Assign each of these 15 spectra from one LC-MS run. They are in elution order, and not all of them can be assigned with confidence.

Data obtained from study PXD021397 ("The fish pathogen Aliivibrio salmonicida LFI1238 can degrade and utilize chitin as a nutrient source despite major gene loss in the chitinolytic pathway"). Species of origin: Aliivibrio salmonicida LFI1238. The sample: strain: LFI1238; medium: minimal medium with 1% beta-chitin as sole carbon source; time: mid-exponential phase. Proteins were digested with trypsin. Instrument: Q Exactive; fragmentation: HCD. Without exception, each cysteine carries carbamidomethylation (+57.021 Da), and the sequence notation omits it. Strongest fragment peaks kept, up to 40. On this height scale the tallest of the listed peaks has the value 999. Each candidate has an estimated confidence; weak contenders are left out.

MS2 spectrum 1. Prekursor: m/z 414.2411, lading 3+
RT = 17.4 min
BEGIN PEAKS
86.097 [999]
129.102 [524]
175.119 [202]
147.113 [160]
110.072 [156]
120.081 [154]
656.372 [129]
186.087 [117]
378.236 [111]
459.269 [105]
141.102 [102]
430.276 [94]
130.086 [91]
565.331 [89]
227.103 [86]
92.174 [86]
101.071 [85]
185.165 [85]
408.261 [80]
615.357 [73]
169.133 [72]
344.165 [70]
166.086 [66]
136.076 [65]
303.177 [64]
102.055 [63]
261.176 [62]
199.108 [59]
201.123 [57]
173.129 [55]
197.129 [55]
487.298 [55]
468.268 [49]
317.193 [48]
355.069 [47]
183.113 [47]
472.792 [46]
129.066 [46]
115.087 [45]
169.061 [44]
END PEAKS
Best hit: not identified

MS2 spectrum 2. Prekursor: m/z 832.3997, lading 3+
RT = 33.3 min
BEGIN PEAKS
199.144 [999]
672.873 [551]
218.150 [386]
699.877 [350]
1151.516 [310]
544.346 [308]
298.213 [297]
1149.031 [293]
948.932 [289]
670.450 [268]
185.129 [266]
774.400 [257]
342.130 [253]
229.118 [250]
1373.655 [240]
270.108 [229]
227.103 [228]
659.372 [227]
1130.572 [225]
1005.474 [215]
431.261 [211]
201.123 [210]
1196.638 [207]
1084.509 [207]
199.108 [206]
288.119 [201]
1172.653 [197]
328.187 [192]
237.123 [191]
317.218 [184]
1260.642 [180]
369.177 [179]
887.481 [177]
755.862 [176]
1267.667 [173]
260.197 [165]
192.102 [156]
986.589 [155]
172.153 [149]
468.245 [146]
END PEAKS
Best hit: unidentified

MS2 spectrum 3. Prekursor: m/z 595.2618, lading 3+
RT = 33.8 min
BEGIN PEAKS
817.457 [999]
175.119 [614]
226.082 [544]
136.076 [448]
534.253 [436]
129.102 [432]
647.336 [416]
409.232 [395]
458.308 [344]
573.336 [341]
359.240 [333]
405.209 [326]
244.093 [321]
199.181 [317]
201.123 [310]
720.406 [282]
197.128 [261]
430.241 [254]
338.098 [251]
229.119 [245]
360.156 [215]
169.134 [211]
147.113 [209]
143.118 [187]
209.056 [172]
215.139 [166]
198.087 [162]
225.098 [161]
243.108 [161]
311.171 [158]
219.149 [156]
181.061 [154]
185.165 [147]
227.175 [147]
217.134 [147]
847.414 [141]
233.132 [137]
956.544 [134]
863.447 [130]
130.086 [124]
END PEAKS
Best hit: no confident match

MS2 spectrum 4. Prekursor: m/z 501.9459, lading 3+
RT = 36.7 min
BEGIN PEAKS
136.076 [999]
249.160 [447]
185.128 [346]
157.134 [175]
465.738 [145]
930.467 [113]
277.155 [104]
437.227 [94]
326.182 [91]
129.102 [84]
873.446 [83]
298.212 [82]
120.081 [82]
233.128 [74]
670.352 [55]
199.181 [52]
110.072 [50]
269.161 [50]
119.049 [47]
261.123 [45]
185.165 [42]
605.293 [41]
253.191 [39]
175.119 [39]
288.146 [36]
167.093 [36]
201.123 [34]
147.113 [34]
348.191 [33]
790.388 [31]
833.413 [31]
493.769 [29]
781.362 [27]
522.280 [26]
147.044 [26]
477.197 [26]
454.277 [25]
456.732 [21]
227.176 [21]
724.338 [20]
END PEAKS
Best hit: unknown

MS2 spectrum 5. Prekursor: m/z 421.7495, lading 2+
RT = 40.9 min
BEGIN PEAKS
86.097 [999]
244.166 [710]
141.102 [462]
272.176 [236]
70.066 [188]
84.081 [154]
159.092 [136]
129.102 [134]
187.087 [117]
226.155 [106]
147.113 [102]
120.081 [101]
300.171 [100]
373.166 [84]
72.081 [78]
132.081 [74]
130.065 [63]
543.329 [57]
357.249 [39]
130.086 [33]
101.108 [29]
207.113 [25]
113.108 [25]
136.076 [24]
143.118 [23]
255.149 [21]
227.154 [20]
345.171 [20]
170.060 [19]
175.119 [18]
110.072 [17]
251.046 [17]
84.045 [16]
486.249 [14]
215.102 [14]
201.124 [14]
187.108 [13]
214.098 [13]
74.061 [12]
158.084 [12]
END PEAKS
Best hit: unassigned

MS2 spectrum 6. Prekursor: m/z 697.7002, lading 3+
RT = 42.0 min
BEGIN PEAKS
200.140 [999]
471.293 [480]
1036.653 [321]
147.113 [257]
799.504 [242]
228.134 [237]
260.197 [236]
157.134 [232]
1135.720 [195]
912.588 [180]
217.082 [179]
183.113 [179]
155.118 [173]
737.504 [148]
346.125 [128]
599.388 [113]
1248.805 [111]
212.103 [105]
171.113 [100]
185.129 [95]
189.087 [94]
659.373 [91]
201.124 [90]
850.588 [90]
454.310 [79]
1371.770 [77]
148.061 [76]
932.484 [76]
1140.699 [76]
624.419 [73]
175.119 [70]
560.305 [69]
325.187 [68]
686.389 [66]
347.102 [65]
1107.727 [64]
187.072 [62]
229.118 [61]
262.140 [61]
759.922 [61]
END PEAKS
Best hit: no confident match

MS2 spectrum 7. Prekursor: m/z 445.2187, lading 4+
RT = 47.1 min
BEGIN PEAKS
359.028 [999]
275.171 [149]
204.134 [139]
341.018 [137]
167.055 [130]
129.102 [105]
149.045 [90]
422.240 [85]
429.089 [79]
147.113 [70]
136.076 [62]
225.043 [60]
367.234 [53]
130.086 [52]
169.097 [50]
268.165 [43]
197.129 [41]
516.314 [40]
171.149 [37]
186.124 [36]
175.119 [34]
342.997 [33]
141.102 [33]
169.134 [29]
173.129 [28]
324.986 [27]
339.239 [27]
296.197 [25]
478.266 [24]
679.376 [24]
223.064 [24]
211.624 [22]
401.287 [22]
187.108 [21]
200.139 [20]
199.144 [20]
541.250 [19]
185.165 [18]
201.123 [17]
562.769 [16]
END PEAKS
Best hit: no peptide assigned

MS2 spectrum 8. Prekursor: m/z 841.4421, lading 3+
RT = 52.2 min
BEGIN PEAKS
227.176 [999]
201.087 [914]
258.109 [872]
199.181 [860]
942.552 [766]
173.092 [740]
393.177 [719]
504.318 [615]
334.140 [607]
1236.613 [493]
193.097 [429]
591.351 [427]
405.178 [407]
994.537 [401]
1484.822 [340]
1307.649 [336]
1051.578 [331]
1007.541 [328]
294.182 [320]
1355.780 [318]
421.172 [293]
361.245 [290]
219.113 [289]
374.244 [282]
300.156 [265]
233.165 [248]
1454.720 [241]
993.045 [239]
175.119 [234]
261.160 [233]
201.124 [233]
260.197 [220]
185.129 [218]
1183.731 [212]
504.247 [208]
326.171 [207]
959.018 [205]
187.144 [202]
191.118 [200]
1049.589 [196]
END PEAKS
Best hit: unknown
Seems to contain ions of: AEGYIADFAVEGDIKPELEITLK, charge 3, m/z 841.11; its peaks: 201.087 [b2], 258.109 [b3], 260.197 [y2], 361.245 [y3], 421.172 [b4], 942.552 [y8], 1183.731 [y10], 1355.780 [y12], 1484.822 [y13]

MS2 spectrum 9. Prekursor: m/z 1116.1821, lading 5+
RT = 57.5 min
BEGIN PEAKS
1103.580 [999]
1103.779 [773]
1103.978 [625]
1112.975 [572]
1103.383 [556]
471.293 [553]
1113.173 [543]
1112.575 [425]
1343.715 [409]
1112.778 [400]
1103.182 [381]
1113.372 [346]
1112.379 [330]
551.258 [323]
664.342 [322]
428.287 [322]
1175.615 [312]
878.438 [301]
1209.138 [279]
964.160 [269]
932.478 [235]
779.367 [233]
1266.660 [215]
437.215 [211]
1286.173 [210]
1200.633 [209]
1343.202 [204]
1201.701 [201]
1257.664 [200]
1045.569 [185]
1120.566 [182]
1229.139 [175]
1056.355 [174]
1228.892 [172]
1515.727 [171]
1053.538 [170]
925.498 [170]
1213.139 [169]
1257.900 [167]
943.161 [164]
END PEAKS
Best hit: unidentified

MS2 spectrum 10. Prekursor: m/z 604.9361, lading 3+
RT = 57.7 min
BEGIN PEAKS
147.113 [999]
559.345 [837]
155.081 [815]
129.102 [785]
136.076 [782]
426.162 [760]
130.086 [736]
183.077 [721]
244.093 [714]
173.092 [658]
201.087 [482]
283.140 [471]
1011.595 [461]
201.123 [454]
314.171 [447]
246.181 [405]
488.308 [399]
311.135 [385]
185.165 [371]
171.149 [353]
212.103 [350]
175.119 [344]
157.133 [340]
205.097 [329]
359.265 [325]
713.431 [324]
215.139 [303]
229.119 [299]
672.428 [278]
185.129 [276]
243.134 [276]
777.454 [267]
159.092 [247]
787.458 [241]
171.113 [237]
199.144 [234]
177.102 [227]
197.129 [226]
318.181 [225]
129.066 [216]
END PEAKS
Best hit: not identified

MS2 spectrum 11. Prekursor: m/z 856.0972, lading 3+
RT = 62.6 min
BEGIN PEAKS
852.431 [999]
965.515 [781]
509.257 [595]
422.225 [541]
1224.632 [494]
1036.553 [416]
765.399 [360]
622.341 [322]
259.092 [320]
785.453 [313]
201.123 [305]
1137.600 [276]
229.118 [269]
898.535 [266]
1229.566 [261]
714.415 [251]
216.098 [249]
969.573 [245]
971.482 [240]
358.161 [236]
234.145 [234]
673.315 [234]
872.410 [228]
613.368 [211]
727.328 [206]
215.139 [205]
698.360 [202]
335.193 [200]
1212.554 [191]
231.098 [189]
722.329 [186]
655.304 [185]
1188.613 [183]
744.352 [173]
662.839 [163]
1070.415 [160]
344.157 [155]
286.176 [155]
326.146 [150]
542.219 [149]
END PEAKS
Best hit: no reliable match

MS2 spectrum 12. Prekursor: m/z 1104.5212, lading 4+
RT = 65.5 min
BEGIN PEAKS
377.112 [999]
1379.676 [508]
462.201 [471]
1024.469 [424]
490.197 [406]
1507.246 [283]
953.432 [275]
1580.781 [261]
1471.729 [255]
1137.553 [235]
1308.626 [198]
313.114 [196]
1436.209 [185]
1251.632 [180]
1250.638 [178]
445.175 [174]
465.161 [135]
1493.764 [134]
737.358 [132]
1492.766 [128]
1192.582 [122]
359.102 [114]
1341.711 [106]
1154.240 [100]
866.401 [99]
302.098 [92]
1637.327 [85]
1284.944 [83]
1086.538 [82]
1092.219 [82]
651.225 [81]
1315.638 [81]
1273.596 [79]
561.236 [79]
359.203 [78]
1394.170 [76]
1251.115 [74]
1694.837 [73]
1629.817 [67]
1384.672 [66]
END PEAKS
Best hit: unidentified

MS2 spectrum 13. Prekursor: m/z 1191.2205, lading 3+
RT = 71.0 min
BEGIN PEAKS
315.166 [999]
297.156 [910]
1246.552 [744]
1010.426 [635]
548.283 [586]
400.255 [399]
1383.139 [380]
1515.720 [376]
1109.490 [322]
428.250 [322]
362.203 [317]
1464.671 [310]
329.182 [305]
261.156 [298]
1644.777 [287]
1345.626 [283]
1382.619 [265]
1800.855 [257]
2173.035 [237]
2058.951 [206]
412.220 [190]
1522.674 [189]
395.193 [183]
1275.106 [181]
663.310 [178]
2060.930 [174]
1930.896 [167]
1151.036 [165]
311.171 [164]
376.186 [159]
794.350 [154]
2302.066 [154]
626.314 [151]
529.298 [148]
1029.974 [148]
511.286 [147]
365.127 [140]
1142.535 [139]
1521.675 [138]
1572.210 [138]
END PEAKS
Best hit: no peptide assigned
Seems to contain ions of: VTNLTDYGCFVEIEEGVEGLVHVSEMDWTNK, charge 3, m/z 1190.89; its peaks: 261.156 [y2], 315.166 [b3], 362.203 [y3], 428.250 [b4], 529.298 [b5], 548.283 [y4], 663.310 [y5], 794.350 [y6], 1010.426 [y8], 1109.490 [y9], 1246.552 [y10], 1345.626 [y11], 1515.720 [y13], 1644.777 [y14], 1800.855 [y16], 2058.951 [y18]

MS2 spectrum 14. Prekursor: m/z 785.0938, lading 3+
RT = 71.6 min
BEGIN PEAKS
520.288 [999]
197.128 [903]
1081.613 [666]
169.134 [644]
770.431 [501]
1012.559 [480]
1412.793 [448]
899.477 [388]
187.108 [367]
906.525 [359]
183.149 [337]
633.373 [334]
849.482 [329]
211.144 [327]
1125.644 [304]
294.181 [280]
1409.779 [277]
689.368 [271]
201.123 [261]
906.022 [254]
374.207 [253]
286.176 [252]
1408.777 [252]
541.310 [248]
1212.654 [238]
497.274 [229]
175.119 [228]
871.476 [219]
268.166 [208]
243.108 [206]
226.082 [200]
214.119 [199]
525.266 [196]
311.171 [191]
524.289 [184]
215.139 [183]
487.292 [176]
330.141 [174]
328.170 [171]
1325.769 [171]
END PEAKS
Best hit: unassigned
Seems to contain ions of: SVVTQASSAIPVMPLYIAMVFK, charge 3, m/z 784.76; its peaks: 187.108 [b2], 286.176 [b3], 294.181 [y2], 524.289 [y4], 871.476 [y7], 1081.613 [y9], 1212.654 [y10], 1408.777 [y12]

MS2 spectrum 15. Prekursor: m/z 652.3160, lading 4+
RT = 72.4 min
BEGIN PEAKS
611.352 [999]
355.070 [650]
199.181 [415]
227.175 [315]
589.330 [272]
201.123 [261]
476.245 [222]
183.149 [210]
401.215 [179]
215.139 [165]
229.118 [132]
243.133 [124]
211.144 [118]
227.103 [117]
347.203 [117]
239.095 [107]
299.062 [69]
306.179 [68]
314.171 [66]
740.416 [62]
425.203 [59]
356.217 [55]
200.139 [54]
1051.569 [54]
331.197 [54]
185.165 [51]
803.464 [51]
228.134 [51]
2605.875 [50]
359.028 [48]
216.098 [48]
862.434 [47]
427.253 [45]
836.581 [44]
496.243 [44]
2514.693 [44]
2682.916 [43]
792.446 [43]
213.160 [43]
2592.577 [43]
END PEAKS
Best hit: none found